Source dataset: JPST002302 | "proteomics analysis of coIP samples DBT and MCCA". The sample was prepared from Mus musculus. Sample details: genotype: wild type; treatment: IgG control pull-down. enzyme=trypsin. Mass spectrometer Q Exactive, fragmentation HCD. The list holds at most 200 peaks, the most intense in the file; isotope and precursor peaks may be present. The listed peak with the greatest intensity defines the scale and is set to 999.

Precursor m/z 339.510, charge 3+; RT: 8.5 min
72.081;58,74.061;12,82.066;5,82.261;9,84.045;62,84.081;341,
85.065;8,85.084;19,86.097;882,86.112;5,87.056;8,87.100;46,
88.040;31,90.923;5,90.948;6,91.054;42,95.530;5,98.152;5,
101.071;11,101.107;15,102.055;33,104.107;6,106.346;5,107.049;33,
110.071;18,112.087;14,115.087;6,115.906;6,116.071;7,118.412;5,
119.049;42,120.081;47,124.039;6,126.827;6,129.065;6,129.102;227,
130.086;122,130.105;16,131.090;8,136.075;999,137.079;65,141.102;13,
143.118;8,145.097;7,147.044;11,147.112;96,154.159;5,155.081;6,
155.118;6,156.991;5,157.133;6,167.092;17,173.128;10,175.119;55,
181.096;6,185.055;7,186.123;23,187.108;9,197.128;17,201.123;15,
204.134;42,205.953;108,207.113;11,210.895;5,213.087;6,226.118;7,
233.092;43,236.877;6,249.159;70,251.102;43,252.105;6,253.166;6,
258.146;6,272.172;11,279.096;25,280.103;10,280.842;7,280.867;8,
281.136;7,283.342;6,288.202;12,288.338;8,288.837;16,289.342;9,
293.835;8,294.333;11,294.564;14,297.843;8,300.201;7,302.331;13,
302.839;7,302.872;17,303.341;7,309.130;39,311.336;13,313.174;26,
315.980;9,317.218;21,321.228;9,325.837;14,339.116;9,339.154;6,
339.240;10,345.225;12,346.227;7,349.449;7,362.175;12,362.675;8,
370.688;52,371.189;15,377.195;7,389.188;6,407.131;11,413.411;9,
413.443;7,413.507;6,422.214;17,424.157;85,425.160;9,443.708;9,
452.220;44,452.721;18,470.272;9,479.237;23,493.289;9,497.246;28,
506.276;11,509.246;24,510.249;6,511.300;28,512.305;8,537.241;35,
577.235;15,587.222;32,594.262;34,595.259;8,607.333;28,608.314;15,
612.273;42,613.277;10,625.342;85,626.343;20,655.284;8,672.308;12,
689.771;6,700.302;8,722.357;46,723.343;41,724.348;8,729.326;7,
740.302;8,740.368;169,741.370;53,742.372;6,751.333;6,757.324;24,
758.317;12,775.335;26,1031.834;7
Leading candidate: LYDNH[Carbamidomethyl]LGK (fairly high, 90%)
Mods: carbamidomethylation on H5
Formula: C45H69N13O14
Calculated mass: 1015.5087 Da
Explained intensity: 74%
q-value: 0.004
What each peak is: {"74.061": "y1 2+", "84.081": "immonium K-NH3", "85.084": "immonium K-NH3 isotope", "86.097": "immonium L/I", "87.056": "immonium N", "87.100": "immonium L/I isotope", "88.040": "immonium D", "101.107": "immonium K", "110.071": "immonium H", "129.102": "y1-H2O", "130.086": "y1-NH3", "130.105": "y1-H2O isotope", "131.090": "y1-NH3 isotope", "136.075": "immonium Y", "137.079": "immonium Y isotope", "147.112": "y1", "186.123": "y2-H2O", "187.108": "y2-NH3", "204.134": "y2", "249.159": "a2", "251.102": "internal-YD-CO", "252.105": "internal-YD-CO isotope", "279.096": "internal-YD", "280.103": "internal-YD isotope", "281.136": "internal-NH[Carbamidomethyl]-CO", "309.130": "internal-NH[Carbamidomethyl]", "313.174": "y5 2+", "317.218": "y3", "362.175": "y6-NH3 2+", "362.675": "y6-NH3 2+ isotope", "370.688": "y6 2+", "371.189": "y6 2+ isotope", "422.214": "internal-NH[Carbamidomethyl]L", "424.157": "internal-DNH[Carbamidomethyl]", "425.160": "internal-DNH[Carbamidomethyl] isotope", "443.708": "y7-NH3 2+", "452.220": "y7 2+", "452.721": "y7 2+ isotope", "479.237": "internal-NH[Carbamidomethyl]LG", "493.289": "y4-H2O", "511.300": "y4", "512.305": "y4 isotope", "537.241": "internal-DNH[Carbamidomethyl]L", "587.222": "internal-YDNH[Carbamidomethyl]", "608.314": "y5-NH3", "625.342": "y5", "626.343": "y5 isotope", "672.308": "a5", "700.302": "b5", "722.357": "y6-H2O", "723.343": "y6-NH3", "724.348": "y6-NH3 isotope", "740.368": "y6", "741.370": "y6 isotope", "742.372": "y6 2nd isotope"}